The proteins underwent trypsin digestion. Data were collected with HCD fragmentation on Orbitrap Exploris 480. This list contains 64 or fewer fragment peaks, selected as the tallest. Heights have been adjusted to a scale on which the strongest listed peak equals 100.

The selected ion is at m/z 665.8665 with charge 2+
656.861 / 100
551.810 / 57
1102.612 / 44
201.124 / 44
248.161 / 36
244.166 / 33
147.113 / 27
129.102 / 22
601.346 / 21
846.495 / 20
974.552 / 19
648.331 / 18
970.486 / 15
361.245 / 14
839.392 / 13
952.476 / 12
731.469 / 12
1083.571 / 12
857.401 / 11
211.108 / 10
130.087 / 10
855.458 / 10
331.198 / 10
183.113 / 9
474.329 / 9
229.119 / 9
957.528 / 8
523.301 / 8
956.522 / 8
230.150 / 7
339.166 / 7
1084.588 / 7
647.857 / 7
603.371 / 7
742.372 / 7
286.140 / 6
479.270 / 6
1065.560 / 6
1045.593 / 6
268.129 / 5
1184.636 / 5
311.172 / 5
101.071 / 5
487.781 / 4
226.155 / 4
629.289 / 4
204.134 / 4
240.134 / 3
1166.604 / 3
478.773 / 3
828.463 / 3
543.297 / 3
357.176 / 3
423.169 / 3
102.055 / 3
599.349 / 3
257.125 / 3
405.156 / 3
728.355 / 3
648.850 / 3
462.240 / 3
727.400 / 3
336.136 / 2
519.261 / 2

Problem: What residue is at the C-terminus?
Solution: Lysine (K)

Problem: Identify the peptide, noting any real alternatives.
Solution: EVGAQDKEILTK (0.99)

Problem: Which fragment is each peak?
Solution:
101.071	imm. Q
102.055	a1
129.102	y1-H2O
130.087	y1-NH3
147.113	y1
201.124	a2
211.108	b2-H2O
229.119	b2
230.150	y2-H2O
248.161	y2
257.125	int(GAQ)
268.129	b3-H2O
286.140	b3
339.166	b4-H2O
357.176	b4
361.245	y3
474.329	y4
478.773	y8-H2O 2+
479.270	y8-NH3 2+
487.781	y8 2+
523.301	y9 2+
543.297	y10-NH3 2+
551.810	y10 2+
601.346	y11 2+
603.371	y5
656.861	prec-H2O 2+
728.355	b7
731.469	y6
839.392	b8-H2O
846.495	y7
857.401	b8
952.476	b9-H2O
957.528	y8-NH3
970.486	b9
974.552	y8
1045.593	y9
1065.560	b10-H2O
1083.571	b10
1102.612	y10
1166.604	b11-H2O

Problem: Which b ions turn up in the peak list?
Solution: b2, b3, b4, b7, b8, b9 and b10.